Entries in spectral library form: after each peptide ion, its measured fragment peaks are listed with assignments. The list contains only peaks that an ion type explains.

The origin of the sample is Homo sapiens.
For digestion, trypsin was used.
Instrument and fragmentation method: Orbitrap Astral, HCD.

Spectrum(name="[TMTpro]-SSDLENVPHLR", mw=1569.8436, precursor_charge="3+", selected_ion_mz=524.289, mz=np.array([110.071, 112.086, 175.120, 213.134, 235.119, 261.660, 392.247, 425.259, 479.280, 505.286, 522.315, 594.305, 707.387, 718.392, 735.423, 836.434, 847.440, 864.469, 950.471]), intensity=np.array([16, 7, 26, 9, 26, 37, 9, 13, 9, 13, 95, 100, 18, 7, 25, 48, 9, 7, 23]), ann=["immonium H", "immonium R-NH3", "y1", "y3++", "int(PH)", "y4++", "b1", "y3", "b2", "y4-NH3", "y4", "b3", "b4", "y6-NH3", "y6", "b5", "y7-NH3", "y7", "b6"])
Estimated confidence: very strong

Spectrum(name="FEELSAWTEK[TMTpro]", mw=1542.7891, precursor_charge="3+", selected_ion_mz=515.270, mz=np.array([120.080, 159.091, 226.166, 259.093, 277.118, 288.137, 406.162, 425.732, 451.318, 562.351, 580.363, 681.406]), intensity=np.array([100, 95, 14, 25, 36, 15, 25, 15, 96, 14, 54, 61]), ann=["immonium F", "immonium W", "y1++", "int(EE)", "b2", "int(WT)", "b3", "y4-NH3++", "y1", "y2-H2O", "y2", "y3"])
Estimated confidence: very strong

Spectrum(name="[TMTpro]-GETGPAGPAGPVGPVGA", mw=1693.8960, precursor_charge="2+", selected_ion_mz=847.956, mz=np.array([226.117, 254.149, 311.171, 343.197, 400.219, 491.279, 592.324, 596.338, 649.345, 746.405, 789.440, 817.436, 874.456, 1042.547, 1043.555, 1099.568]), intensity=np.array([29, 100, 46, 52, 75, 35, 48, 31, 64, 23, 36, 62, 63, 26, 30, 36]), ann=["int(GPA)", "int(GPV)", "int(GPVG)", "y4", "y5", "b2", "b3", "y7", "b4", "b5", "a6", "b6", "b7", "b9", "b9 13C", "b10"])
Estimated confidence: very strong

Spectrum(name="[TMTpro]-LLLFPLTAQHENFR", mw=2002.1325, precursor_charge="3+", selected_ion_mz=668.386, mz=np.array([110.071, 120.080, 158.092, 211.143, 390.304, 406.693, 418.301, 436.228, 451.221, 493.227, 531.380, 644.470, 702.329, 791.547]), intensity=np.array([52, 100, 18, 16, 29, 13, 41, 17, 12, 22, 84, 65, 29, 37]), ann=["immonium H", "immonium F", "y1-NH3", "int(PL)", "a1", "y6-H2O++", "b1", "y3", "y7++", "y8-NH3++", "b2", "b3", "y5", "b4"])
Estimated confidence: very strong

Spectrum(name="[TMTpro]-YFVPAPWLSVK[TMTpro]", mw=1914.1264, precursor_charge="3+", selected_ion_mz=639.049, mz=np.array([159.091, 266.149, 305.212, 451.319, 468.280, 550.385, 615.346, 637.420, 714.419, 854.508, 882.500]), intensity=np.array([14, 17, 11, 81, 57, 46, 29, 59, 100, 12, 62]), ann=["immonium W", "int(PAP)", "cleaved tag", "y1", "b1", "y2", "b2", "y3", "b3", "a5", "b5"])
Estimated confidence: very strong